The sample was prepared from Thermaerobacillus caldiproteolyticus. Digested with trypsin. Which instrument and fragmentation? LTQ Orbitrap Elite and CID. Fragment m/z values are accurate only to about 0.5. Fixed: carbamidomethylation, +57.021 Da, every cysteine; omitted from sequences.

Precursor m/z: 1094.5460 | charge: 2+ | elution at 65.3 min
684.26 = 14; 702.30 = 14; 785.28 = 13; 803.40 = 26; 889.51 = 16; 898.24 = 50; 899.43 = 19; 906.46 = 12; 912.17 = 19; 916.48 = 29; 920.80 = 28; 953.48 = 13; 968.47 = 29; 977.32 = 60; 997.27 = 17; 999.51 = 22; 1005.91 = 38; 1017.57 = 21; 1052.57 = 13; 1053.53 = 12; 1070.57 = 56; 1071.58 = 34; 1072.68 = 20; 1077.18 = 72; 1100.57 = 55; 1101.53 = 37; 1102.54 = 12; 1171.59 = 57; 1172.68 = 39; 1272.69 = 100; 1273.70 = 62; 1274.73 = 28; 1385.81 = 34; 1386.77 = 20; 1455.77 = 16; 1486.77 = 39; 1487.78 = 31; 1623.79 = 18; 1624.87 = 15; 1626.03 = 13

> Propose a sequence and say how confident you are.
FTQSTHTITAPNRPSSILGC
P(correct): 99%

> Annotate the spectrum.
684.26,b6-18
702.30,b6
785.28,b7-18
803.40,b7
889.51,y8
906.46,y17^2
916.48,b8
920.80,b17^2
977.32,b18^2
999.51,b9-18
1017.57,b9
1070.57,b10-18
1071.58,b10-18+i
1100.57,y10
1101.53,y10+i
1171.59,y11
1172.68,y11+i
1272.69,y12
1273.70,y12+i
1385.81,y13
1386.77,y13+i
1455.77,b13
1486.77,y14
1487.78,y14+i
1623.79,y15
1624.87,y15+i

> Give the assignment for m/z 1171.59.
m/z: 1171.59 | Ion: y11 | Description: the last 11 residues (APNRPSSILGC), charge 1+

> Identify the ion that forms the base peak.
Peak at m/z 1272.69, assigned y12: the last 12 residues (TAPNRPSSILGC), charge 1+.

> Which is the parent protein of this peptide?
Spore coat protein E (HNR31_003393, A0A7V9Z9J1), residues 19 to 38.

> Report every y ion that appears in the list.
y8, y10, y11, y12, y13, y14, y15 and y17.